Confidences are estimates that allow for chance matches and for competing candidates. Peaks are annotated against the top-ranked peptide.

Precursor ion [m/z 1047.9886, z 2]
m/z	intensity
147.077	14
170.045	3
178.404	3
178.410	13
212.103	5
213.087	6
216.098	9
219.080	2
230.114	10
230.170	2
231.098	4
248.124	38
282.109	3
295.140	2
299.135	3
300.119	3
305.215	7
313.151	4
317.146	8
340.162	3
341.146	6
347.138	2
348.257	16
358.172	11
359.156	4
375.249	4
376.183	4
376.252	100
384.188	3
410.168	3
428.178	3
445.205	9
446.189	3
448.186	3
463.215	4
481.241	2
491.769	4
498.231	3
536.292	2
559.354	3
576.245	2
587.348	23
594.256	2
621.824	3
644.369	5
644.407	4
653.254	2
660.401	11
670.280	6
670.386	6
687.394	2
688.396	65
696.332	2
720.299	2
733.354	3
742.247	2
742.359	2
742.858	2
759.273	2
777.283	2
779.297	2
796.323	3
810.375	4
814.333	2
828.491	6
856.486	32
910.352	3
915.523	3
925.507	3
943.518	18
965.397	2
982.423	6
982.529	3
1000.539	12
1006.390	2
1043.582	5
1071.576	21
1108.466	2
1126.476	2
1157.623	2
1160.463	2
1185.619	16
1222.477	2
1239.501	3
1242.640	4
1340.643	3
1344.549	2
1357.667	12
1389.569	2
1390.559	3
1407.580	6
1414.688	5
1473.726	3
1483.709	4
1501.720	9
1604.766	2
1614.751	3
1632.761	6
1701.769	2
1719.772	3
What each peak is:
mz,ion
147.077,y_1+ +Q
248.124,y_2+ +T
376.183,y_3+ +Q
463.215,y_4+ +S
594.256,y_5+ +M
910.352,y_9+
1239.501,y_13+
1407.580,y_15+ +PA
376.252,b_1+ +[+304.2071]-A
587.348,b_3+ +PN
688.396,b_4+ +T
856.486,b_6+ +PA
943.518,b_7+ +S
1000.539,b_8+ +G
1071.576,b_9+ +A
1185.619,b_10+ +N
1242.640,b_11+ +G
1357.667,b_12+ +D
1414.688,b_13+ +G
1501.720,b_14+ +S
1632.761,b_15+ +M
230.114,y_2-H2O+
231.098,y_2-NH3+
358.172,y_3-H2O+
359.156,y_3-NH3+
445.205,y_4-H2O+
446.189,y_4-NH3+
576.245,y_5-H2O+
720.299,y_7-H2O+
1006.390,y_10-H2O+
1389.569,y_15-H2O+
1390.559,y_15-NH3+
670.386,b_4-H2O+
925.507,b_7-H2O+
982.529,b_8-H2O+
1340.643,b_12-NH3+
1483.709,b_14-H2O+
1614.751,b_15-H2O+
1701.769,b_16-H2O+
348.257,a_1+
559.354,a_3+
660.401,a_4+
828.491,a_6+
915.523,a_7+
1043.582,a_9+
1157.623,a_10+
1473.726,a_14+
1604.766,a_15+
212.103,PN internal
216.098,NT internal
219.080,SM internal
295.140,PNT-H2O internal
299.135,SQT-H2O internal
313.151,PNT internal
317.146,SQT internal
347.138,MSQ internal
384.188,NTPA internal
448.186,MSQT internal
481.241,PNTPA internal
498.231,PASGAN internal
305.215,whole tag
Ranking:
- [+304.2071]-APNTPASGANGDGSMSQTQ (confidence 0.99)
Modifications: a TMTpro tag on the N-terminus; Calculated mass: 2093.9609 Da; Precursor mass error: +0.9 ppm; Explained intensity: 82%; Cleavage: one end was not made by the enzyme; Order not shown by the fragments: P2-N3, P5-A6

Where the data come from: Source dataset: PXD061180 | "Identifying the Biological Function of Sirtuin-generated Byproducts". The material is from Homo sapiens. Experimental condition: strain: HCT116; material: cell lysate; extract: soluble fraction after 48-58 °C heat gradient; multiplexed treatments: water control, O-acetyl-ADP-ribose, ADP-ribose, nicotinamide, NAD, AMP (1 mM each). Digestion of the proteins employed trypsin. The peptide ions were fragmented by HCD; the mass spectrometer was Orbitrap Fusion Lumos.